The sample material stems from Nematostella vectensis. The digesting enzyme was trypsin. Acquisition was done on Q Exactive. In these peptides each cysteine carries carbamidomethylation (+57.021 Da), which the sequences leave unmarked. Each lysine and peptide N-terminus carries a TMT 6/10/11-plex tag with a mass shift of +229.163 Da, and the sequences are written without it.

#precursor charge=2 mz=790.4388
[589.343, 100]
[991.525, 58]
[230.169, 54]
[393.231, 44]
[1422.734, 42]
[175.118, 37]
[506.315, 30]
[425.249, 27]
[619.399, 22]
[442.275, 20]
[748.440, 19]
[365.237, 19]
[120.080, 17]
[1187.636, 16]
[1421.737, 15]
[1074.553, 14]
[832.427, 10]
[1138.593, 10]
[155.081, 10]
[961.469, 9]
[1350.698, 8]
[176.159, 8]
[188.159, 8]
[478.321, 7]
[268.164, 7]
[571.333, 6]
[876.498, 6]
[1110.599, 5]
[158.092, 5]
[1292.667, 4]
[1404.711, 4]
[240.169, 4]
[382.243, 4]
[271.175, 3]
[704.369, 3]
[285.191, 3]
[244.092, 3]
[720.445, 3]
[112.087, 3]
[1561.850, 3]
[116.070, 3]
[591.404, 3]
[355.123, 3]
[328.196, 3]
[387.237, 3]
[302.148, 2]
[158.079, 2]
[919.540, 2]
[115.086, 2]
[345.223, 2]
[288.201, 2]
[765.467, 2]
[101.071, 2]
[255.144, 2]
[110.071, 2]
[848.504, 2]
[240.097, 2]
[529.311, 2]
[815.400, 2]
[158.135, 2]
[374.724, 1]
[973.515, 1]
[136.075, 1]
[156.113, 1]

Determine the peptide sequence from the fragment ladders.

At charge 2+, a precursor m/z of 790.4388 gives a neutral mass of 1578.863 Da.

Starting from water plus a proton (19.018), the y series reads from the C-terminus:
y1 175.118: +156.100 = R
y2 288.201: +113.083 = L/I
y3 345.223: +57.022 = G
y4 442.275: +97.052 = P
y5 589.343: +147.068 = F
y6 704.369: +115.026 = D
y7 832.427: +128.058 = Q
y8 961.469: +129.042 = E
y9 1074.553: +113.084 = L/I
y10 1187.636: +113.083 = L/I
Remaining mass between the last y ion and MH+: 392.23 = Y with the terminal +229.16

From the N-terminus, the b series, with one proton (1.007) as its origin:
b1 393.231: +392.224 = Y with the terminal +229.16
b2 506.315: +113.084 = L/I
b3 619.399: +113.084 = L/I
b4 748.440: +129.041 = E
b5 876.498: +128.058 = Q
b6 991.525: +115.027 = D
b7 1138.593: +147.068 = F
b9 1292.667: +154.074 = a gap (could be G + P, in either order)
Beyond the last b ion, up to the whole peptide (MH+, less water): 269.19 = a gap (could be L/I + R, in either order)

Matched to YLLEQDFPGIR, 1578.861 Da calc. The masses do not tell L from I, so that choice is not read from the ladders.

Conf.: 99%
Matched peaks: 101.07 -> Q immonium; 112.09 -> R-NH3 immonium; 120.08 -> F immonium; 136.08 -> Y immonium; 155.08 -> PG internal; 158.09 -> y1-NH3; 175.12 -> y1; 230.17 -> cleaved tag; 244.09 -> QD internal; 268.16 -> PGI internal; 271.18 -> y2-NH3; 288.20 -> y2; 302.15 -> FPG internal; 328.20 -> y3-NH3; 345.22 -> y3; 365.24 -> a1; 393.23 -> b1; 425.25 -> y4-NH3; 442.28 -> y4; 478.32 -> a2; 506.32 -> b2; 589.34 -> y5; 591.40 -> a3; 619.40 -> b3; 704.37 -> y6; 720.45 -> a4; 748.44 -> b4; 815.40 -> y7-NH3; 832.43 -> y7; 848.50 -> a5; 876.50 -> b5; 961.47 -> y8; 973.52 -> b6-H2O; 991.53 -> b6; 1074.55 -> y9; 1110.60 -> a7; 1138.59 -> b7; 1187.64 -> y10; 1292.67 -> b9